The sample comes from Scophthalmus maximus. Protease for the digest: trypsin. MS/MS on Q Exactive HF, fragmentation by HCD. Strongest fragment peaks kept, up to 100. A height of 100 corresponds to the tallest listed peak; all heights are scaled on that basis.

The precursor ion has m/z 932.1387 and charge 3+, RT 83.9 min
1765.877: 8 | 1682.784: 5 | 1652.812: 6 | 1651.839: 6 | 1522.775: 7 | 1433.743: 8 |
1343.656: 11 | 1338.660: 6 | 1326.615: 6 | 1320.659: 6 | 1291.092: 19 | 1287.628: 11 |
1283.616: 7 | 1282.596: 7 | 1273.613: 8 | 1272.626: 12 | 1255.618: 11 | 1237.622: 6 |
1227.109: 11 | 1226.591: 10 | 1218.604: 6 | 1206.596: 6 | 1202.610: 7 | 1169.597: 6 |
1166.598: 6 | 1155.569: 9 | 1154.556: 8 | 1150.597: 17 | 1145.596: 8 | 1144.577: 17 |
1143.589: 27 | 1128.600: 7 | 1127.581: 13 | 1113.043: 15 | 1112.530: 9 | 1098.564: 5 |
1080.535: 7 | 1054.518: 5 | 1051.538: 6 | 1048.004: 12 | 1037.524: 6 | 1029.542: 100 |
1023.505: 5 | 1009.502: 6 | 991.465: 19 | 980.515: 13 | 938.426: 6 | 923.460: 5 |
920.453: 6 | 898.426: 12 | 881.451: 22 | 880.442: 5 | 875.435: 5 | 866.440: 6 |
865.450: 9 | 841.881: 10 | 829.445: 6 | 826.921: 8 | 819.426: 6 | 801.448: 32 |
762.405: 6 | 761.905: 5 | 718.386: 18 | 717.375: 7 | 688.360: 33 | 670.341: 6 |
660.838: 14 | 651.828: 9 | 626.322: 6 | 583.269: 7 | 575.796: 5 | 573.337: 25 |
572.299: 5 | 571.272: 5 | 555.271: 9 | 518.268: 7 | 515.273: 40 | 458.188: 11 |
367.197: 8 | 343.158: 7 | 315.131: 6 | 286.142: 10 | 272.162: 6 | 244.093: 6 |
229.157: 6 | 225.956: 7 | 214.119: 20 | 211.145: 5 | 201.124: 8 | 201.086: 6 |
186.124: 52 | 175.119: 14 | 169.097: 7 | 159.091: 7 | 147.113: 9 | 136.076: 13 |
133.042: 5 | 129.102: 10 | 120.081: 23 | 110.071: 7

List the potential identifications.
LGDPAEFAHLVTSLAENPMIN[Deamidated]GEVIR [almost certain, 99%]

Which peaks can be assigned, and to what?
110.071 imm. H
120.081 imm. F
169.097 int PA
175.119 y1
201.086 int AE
201.124 int VT
244.093 int EN
272.162 int SLA
286.142 b3
315.131 int AEN
515.273 y9^2
572.299 y10^2
573.337 y5
575.796 b11^2
583.269 b6
626.322 b12^2
660.838 b13-H2O^2
670.341 y6-H2O
688.360 y6
717.375 b14-H2O^2
761.905 b15^2
762.405 b15^2 isotope
801.448 y7
875.435 y24^3
923.460 b18-NH3^2
938.426 b9
1029.542 y9
1051.538 b10
1143.589 y10
1150.597 b11
1206.596 y22^2
1255.618 y11-NH3
1272.626 y11
1320.659 b13-H2O
1326.615 y12-NH3
1338.660 b13
1343.656 y12
1433.743 b14-H2O
1522.775 b15
1651.839 b16
1765.877 b17